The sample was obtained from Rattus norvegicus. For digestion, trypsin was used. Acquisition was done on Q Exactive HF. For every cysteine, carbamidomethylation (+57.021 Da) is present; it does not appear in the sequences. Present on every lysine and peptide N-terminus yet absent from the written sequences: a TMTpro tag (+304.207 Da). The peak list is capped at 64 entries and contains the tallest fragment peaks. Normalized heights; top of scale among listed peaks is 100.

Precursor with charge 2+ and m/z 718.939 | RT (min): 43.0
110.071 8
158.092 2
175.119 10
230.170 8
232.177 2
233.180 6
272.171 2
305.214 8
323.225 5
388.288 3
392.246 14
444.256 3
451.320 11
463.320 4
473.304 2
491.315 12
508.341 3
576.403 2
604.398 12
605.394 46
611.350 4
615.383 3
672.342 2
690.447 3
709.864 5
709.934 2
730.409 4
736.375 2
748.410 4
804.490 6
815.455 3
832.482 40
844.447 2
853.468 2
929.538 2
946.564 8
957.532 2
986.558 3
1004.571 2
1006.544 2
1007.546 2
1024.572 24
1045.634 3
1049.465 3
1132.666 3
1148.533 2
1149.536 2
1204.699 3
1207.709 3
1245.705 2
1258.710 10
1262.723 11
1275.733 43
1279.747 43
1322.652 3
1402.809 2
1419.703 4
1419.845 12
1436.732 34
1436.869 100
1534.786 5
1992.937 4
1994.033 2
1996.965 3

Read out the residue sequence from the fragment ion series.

The 2+ precursor ion, m/z 718.939, has neutral mass 1435.863 Da.

y series, C-terminal residue first, counted from water plus a proton (19.018):
y1 451.320: +432.302 = K(+304.21)
y2 508.341: +57.021 = G
y3 605.394: +97.053 = P
y? 946.564: +341.170 = a gap (residues unknown)
y? 1045.634: +99.070 = V
Gap from the last y ion to MH+: 391.24 = S with the terminal +304.21

The b series is read from the N-terminus and starts from a proton (1.007):
b1 392.246: +391.239 = S with the terminal +304.21
b2 491.315: +99.069 = V
b3 604.398: +113.083 = L/I
b5 832.482: +228.084 = a gap that could be M + P, or N + N
b6 929.538: +97.056 = P
b7 986.558: +57.020 = G
From the end of the b ladder to the whole peptide (MH+, less water): 432.30 = K(+304.21)

These steps get as far as SVL{228.084}PGK, leaving the gaps open. I and L are not distinguished.

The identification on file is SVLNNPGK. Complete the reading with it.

NN accounts for the 228.084 gap (calc. 228.086).
Calculated mass 1435.864 Da; observed 1435.863 Da.

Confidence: very strong, 99%
Assigned peaks: [(305.214, "cleaved tag"), (392.246, "b1"), (451.320, "y1"), (463.320, "a2"), (473.304, "b2-H2O"), (491.315, "b2"), (508.341, "y2"), (576.403, "a3"), (604.398, "b3"), (605.394, "y3"), (709.934, "parent-H2O++"), (804.490, "a5"), (815.455, "b5-NH3"), (832.482, "b5"), (929.538, "b6"), (946.564, "y6"), (986.558, "b7"), (1045.634, "y7"), (1436.869, "parent")]